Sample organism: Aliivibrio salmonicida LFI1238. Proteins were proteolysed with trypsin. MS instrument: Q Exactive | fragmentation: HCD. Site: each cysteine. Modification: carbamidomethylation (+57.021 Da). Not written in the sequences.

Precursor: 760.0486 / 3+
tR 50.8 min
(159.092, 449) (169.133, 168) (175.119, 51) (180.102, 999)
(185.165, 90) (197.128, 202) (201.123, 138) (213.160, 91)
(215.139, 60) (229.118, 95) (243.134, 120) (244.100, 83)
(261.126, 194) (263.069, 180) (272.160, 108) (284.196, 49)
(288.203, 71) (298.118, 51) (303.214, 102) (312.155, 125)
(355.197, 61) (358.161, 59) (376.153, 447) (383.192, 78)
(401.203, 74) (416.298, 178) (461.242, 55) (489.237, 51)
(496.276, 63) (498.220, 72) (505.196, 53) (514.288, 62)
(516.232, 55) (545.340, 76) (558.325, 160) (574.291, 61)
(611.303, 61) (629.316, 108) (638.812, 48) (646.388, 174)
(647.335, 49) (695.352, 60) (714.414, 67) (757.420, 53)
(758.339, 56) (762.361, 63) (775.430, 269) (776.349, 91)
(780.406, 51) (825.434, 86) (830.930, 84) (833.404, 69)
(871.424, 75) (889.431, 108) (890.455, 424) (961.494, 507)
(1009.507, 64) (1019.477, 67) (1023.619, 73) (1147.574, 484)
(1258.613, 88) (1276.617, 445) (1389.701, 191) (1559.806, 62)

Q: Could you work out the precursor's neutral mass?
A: M = (m/z − 1.00728) × 3 = 2277.124 Da.

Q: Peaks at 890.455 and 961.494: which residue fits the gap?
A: A gap of 71.039 fits alanine (A), residue mass 71.037.

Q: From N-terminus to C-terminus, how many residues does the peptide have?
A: 19 amino acid residues.

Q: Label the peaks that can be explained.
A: 961.494 = y8 | 1147.574 = y9 | 159.092 = imm W | 376.153 = b3 | 1276.617 = y10 | 890.455 = y7 | 775.430 = y6 | 197.128 = b2-CH4SO | 261.126 = b2 | 1389.701 = y11 | 263.069 = internal M[Oxidation]D | 416.298 = y3 | 646.388 = y5 | 201.123 = internal DL-CO | 312.155 = b3-CH4SO | 243.134 = internal LE | 889.431 = b8 | 272.160 = internal TGL | 303.214 = y2 | 229.118 = internal DL | 776.349 = b7 | 1258.613 = y10-H2O | 825.434 = b8-CH4SO | 830.930 = y14^2 | 545.340 = y4 | 871.424 = b8-H2O | 401.203 = internal LETG | 1009.507 = y17^2 | 1559.806 = y13 | 574.291 = y9^2 | 695.352 = y11^2 | 215.139 = internal LE-CO | 358.161 = internal DLE | 758.339 = b7-H2O | 461.242 = a4 | 505.196 = internal M[Oxidation]DLE | 757.420 = y6-H2O | 489.237 = b4 | 780.406 = y13^2 | 284.196 = internal GLI | 638.812 = y10^2

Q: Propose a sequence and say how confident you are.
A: LM[Oxidation]DLETGLIEWADETEIRK
P(correct): 0.99